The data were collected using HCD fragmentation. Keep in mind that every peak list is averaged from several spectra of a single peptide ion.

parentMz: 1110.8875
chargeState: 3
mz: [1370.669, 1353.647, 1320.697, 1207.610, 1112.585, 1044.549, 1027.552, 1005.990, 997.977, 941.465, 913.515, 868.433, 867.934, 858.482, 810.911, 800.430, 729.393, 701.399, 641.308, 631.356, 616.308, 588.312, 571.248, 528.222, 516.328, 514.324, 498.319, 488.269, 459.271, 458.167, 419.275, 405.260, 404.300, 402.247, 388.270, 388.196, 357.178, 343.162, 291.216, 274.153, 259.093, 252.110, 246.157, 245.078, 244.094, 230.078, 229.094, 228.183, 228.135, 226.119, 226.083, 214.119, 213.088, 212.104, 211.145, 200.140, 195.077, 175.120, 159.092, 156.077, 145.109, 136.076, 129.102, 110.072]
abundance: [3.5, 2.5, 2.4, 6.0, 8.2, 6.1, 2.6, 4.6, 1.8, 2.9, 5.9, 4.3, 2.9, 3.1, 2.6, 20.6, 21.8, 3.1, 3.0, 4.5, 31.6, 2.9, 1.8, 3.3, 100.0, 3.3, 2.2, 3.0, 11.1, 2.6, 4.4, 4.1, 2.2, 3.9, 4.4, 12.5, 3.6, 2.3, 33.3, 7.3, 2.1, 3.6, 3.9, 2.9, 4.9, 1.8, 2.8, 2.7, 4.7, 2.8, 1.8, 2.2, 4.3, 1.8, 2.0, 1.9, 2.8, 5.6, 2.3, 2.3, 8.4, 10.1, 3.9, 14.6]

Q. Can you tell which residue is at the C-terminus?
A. K, lysine.

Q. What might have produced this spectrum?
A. [+144.1021]-ENVELALNNNDIHNFEIYGENLDPQK[+144.1021] [0.99]

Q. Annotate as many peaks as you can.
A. y1 291.216, y2 419.275, y3 516.328, y4 631.356, y6 858.482, y8 1044.549, y9 1207.610, y10 1320.697, b1 274.153, b2 388.196, b4 616.308, b5 729.393, b6 800.430, b7 913.515, b8 1027.552, b11 1370.669, b13++ 810.911, b14++ 867.934, b15++ 941.465, b16++ 1005.990, y2-NH3 402.247, y3-H2O 498.319, b11-NH3 1353.647, a1 246.157, a3 459.271, a4 588.312, a5 701.399, internal LN-CO 200.140, internal DP 213.088, internal NV 214.119, internal EN-H2O 226.083, internal PQ 226.119, internal LN 228.135, internal NN 229.094, internal ND 230.078, internal EN 244.094, internal HN 252.110, internal NVE 343.162, internal ENL 357.178, internal NNND 458.167, internal HNFE 528.222, imm. H 110.072, imm. Y 136.076, intact tag 145.109, b14++ isotope 868.433

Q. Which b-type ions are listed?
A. b1, b2, b4, b5, b6, b7, b8, b11, b13, b14, b15 and b16.

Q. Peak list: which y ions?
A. y1, y2, y3, y4, y6, y8, y9 and y10.

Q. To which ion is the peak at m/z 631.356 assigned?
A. The ion y4 gives the peak at m/z 631.356; it corresponds to the last 4 residues (DPQK), charge 1+.